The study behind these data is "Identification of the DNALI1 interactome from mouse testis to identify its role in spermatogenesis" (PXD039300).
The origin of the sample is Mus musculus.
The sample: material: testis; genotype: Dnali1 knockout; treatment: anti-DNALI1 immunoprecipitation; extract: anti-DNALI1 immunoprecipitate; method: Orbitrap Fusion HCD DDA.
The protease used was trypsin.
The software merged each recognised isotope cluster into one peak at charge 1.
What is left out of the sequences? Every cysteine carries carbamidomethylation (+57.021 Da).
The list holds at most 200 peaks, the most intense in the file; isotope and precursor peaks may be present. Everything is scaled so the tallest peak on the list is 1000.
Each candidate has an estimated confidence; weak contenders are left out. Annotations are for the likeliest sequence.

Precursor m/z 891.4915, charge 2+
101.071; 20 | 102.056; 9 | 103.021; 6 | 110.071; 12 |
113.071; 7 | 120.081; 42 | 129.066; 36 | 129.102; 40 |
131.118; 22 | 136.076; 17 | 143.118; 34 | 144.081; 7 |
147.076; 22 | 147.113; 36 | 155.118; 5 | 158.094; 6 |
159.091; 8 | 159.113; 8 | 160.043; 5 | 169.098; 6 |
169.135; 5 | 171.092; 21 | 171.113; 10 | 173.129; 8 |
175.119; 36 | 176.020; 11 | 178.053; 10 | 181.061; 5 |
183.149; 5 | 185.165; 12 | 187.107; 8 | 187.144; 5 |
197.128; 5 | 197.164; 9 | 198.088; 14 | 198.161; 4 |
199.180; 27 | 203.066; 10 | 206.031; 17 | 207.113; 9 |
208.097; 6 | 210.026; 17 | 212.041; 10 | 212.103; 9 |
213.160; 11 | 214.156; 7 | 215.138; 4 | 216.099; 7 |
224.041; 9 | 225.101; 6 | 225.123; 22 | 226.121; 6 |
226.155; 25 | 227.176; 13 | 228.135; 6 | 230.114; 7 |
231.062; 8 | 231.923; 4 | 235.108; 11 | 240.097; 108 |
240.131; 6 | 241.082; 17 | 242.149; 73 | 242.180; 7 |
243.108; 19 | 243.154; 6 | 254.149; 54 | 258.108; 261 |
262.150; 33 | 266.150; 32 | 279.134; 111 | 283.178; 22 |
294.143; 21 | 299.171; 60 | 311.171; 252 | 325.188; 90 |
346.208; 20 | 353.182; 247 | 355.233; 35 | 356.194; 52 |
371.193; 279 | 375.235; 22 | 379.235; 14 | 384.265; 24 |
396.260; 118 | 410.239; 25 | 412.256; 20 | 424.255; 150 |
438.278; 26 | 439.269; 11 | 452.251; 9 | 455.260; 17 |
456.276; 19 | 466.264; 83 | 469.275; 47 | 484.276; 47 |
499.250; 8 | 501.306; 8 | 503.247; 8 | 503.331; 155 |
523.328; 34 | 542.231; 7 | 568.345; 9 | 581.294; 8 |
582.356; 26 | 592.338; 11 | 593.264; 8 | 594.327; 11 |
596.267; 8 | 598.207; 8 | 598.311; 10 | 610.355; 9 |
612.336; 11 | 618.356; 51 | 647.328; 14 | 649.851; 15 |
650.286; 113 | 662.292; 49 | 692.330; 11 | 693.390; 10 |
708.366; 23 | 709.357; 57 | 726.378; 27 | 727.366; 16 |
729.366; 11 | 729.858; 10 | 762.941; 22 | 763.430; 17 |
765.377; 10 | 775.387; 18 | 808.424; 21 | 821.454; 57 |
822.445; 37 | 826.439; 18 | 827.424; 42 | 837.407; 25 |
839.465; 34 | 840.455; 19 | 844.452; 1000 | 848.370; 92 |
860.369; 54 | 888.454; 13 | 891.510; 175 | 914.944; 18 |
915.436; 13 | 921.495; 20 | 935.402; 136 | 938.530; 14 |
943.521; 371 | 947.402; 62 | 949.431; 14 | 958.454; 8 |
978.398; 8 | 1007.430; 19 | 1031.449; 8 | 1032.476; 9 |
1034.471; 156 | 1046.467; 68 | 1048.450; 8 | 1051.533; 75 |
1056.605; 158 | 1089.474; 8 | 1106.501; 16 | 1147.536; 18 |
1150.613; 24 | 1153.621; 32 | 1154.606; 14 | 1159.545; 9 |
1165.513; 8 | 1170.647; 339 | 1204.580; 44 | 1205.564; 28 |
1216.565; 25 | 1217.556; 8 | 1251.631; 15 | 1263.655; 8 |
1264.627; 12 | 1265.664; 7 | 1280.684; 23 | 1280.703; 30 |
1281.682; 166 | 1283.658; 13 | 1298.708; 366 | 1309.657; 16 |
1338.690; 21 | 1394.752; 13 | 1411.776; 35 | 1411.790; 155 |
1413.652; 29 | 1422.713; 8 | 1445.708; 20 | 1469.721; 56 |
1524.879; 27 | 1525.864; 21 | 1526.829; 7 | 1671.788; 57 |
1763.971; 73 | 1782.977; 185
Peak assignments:
175.119	y1
262.150	y2
375.235	y3
503.331	y4
618.356	y5
844.452	y7
943.521	y8
1056.605	y9
1170.647	y10
1298.708	y11
649.851	y11^2
1411.790	y12
1524.879	y13
762.941	y13^2
258.108	b2
371.193	b3
484.276	b4
612.336	b5
726.378	b6
839.465	b7
938.530	b8
158.094	y1-NH3
826.439	y7-H2O
827.424	y7-NH3
1153.621	y10-NH3
1280.703	y11-H2O
1281.682	y11-NH3
1394.752	y12-NH3
240.097	b2-H2O
241.082	b2-NH3
353.182	b3-H2O
466.264	b4-H2O
594.327	b5-H2O
708.366	b6-H2O
709.357	b6-NH3
821.454	b7-H2O
102.056	a1
230.114	a2
169.135	int VP-CO
185.165	int LV-CO
197.128	int VP
199.180	int LI-CO
213.160	int LV
214.156	int QL-CO
227.176	int LI
228.135	int NL
242.149	int QL
243.108	int QN
355.233	int QLI
356.194	int IQN
424.255	int NLVP
455.260	int QNLV
469.275	int LIQN
101.071	Imm-Q
243.154	int QL M+1
Top hit: EQLIQNLVPEDKLSR
Confidence in the match: confident, 99%
Modifications: none; Chemical formula: C77H132N22O26; Monoisotopic mass: 1780.9683 Da; Precursor mass error: +0.1 ppm; Bond coverage: 12 of 14; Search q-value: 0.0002; Protein: L-lactate dehydrogenase C chain (Ldhc, P00342); Residues: 6-20; Protein's organism: Mus musculus